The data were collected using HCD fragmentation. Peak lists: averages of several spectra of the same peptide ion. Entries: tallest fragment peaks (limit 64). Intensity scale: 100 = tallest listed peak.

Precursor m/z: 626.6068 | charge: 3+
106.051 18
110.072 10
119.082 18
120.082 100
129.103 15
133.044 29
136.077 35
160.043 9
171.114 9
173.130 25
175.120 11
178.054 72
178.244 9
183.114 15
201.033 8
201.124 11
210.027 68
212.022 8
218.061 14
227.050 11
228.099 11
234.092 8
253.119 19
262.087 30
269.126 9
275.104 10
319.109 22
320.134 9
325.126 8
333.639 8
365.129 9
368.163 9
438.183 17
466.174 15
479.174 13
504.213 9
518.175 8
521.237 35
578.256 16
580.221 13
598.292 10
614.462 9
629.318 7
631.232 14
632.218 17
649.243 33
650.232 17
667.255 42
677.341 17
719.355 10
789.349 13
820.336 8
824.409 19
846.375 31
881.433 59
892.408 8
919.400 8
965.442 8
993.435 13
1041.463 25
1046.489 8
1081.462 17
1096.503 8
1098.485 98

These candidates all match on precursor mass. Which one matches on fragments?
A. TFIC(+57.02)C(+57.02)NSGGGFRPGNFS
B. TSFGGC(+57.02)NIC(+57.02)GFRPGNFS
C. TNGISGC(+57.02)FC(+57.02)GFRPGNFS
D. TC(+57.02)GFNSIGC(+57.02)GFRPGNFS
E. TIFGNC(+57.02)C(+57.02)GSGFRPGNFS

The answer is D. Count the b and y ions that match: 6 for A, 7 for B, 7 for C, 13 for D and 6 for E.

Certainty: high
Fragment matches: imm F (120.082) | y10 (1098.485) | y8 (881.433) | b6 (667.255) | y5 (521.237) | b6-H2O (649.243) | b2 (262.087) | imm C(cam) (133.044) | y9 (1041.463) | internal SI-CO (173.130) | b3 (319.109) | y2 (253.119) | y7 (824.409) | y1 (106.051) | b6-NH3 (650.232) | y10-NH3 (1081.462) | y6 (677.341) | a4 (438.183) | b4 (466.174) | internal SI-H2O (183.114) | internal C(+57.02)G (218.061) | internal C(+57.02)GFN (479.174) | b5 (580.221) | internal SI (201.124) | internal C(+57.02)GF (365.129) | internal PGN (269.126) | y5-NH3 (504.213) | internal IG (171.114) | b8-NH3 (820.336) | a2 (234.092)